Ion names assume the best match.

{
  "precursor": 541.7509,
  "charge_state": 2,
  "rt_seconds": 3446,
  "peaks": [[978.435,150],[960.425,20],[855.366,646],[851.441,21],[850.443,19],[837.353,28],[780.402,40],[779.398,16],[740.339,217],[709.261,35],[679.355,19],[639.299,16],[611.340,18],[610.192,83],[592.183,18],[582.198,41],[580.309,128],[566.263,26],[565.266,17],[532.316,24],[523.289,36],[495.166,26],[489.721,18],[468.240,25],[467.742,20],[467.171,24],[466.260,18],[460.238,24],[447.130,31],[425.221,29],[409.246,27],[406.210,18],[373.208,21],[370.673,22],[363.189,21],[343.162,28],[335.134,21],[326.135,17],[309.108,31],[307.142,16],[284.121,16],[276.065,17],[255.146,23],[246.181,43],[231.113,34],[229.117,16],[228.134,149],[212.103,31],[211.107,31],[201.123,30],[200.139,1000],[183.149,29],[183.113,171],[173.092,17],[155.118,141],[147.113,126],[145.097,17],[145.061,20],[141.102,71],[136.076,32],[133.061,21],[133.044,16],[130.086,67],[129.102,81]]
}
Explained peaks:
147.113 y1+ +K
246.181 y2+ +V
409.246 y3+ +Y
523.289 y5+ +GG
580.309 y6+ +G
740.339 y7+ +C[Carbamidomethyl]
370.673 y7++
855.366 y8+ +D
228.134 b2+ +NI
343.162 b3+ +D
129.102 y1-H2O+
130.086 y1-NH3+
837.353 y8-H2O+
211.107 b2-NH3+
326.135 b3-NH3+
200.139 a2+
201.123 int. ID-CO
229.117 int. ID
276.065 int. DC[Carbamidomethyl]
335.134 int. GGGY
133.044 imm. C(cam)
136.076 imm. Y
Candidate: NIDC[Carbamidomethyl]GGGYVK
Probability: 0.99
Chemical formula: C45H71N13O16S
Calculated mass: 1081.4862 Da
Explained intensity: 65%
Cleavages seen: 7 of 9
Organism: Homo sapiens

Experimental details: In terms of species, the sample is from Homo sapiens. Sample details: material: colorectal tissue, microdissected cells (FFPE); clinical group: normal mucosa. Fragmentation used: HCD.